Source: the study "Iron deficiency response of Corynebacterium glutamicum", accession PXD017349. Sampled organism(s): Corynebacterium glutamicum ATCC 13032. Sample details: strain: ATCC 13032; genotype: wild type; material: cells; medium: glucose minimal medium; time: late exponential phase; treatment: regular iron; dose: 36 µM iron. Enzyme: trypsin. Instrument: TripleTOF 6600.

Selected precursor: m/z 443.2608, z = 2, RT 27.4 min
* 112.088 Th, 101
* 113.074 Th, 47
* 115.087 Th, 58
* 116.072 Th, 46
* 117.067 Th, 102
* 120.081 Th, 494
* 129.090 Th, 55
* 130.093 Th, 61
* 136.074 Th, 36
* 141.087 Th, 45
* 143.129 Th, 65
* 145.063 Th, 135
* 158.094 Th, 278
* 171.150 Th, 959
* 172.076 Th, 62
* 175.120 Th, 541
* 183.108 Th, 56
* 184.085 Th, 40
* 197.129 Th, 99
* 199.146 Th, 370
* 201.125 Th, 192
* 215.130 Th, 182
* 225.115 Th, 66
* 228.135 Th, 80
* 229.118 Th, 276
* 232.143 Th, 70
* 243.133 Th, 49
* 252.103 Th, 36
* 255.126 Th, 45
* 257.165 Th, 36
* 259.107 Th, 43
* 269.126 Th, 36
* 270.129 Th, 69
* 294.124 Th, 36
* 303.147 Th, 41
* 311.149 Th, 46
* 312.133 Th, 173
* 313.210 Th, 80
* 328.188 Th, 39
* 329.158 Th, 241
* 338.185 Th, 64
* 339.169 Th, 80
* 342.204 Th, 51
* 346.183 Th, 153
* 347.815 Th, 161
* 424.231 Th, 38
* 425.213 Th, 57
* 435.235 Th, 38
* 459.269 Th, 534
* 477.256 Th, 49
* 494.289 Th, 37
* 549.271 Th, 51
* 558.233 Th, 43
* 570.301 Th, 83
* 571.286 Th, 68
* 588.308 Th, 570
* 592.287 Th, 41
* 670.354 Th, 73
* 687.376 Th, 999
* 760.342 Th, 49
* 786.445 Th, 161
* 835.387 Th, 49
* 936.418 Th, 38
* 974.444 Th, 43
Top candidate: VVVEINGR
ID confidence: secure, 99%
Modified residues: none
Precursor mass error: -1.0 ppm
Backbone bonds with an ion: 7 of 7
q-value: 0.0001
Neutral mass: 884.507 Da
Labelled peaks:
R-NH3 immonium	112.088
y1-NH3	158.094
a2	171.150
y1	175.120
b2	199.146
int VE-CO	201.125
int IN	228.135
int VE	229.118
y2	232.143
int EI	243.133
int VVE	328.188
y3-NH3	329.158
int VEI	342.204
y3	346.183
y4	459.269
y5-H2O	570.301
y5-NH3	571.286
y5	588.308
y6-NH3	670.354
y6	687.376
y7	786.445